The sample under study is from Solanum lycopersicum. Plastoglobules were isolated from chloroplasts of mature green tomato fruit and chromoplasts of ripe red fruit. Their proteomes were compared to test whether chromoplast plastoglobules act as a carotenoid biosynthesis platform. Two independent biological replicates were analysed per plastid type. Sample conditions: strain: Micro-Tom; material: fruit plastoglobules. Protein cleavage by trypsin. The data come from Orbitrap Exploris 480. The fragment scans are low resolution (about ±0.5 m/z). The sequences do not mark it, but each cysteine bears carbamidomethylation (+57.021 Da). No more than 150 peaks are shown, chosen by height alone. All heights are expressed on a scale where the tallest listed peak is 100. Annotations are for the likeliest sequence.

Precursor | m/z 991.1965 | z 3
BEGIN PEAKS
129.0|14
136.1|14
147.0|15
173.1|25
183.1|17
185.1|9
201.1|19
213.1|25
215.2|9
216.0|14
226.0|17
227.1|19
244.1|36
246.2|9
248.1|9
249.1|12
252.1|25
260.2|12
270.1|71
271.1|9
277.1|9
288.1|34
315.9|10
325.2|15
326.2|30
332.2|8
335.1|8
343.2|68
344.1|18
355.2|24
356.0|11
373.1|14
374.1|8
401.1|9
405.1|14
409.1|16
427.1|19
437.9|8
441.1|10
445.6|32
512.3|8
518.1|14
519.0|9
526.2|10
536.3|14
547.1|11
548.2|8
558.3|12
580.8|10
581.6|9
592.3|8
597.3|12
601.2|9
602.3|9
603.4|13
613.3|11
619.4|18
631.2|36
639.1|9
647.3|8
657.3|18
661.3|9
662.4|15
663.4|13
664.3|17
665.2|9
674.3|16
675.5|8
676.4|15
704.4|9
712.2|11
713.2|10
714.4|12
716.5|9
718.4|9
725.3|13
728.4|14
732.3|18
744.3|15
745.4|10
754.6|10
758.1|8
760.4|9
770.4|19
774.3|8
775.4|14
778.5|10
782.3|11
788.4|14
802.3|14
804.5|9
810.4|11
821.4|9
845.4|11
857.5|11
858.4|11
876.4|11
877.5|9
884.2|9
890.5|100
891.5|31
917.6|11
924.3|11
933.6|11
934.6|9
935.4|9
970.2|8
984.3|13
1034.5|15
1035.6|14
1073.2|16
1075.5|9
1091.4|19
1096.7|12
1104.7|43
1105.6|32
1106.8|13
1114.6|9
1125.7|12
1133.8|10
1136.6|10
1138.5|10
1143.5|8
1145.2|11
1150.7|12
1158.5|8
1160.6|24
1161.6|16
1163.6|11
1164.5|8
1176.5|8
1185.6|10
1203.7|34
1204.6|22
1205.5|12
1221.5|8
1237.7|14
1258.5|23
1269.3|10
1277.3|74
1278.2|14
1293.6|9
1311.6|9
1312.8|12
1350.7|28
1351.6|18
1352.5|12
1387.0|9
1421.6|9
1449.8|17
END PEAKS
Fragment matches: 260.2: y2 +LK, 536.3: y4 +YI, 664.3: y5 +Q, 890.5: y7 +PE, 1104.7: y9 +LT, 1203.7: y10 +V, 1350.7: y11 +F, 1114.6: y19++, 1277.3: y22++ +PDI, 201.1: b2 +IS, 288.1: b3 +S, 631.2: b6 +MPD, 744.3: b7 +I, 845.4: b8 +T, 1449.8: b13, 1185.6: y10-H2O, 183.1: b2-H2O, 270.1: b3-H2O, 613.3: b6-H2O, 1075.5: b10-H2O, 173.1: a2, 136.1: imm. Y, 665.2: y5 M+1, 891.5: y7 M+1, 1105.6: y9 M+1, 1204.6: y10 M+1, 1351.6: y11 M+1
Peptide call: ISSMPDITFTIKDTAFVLTPEQYILK (99%)
Molecular formula: C138H219N29O41S; Monoisotopic mass: 2970.5664 Da; Mass error: +0.4 ppm; Matched intensity: 32%; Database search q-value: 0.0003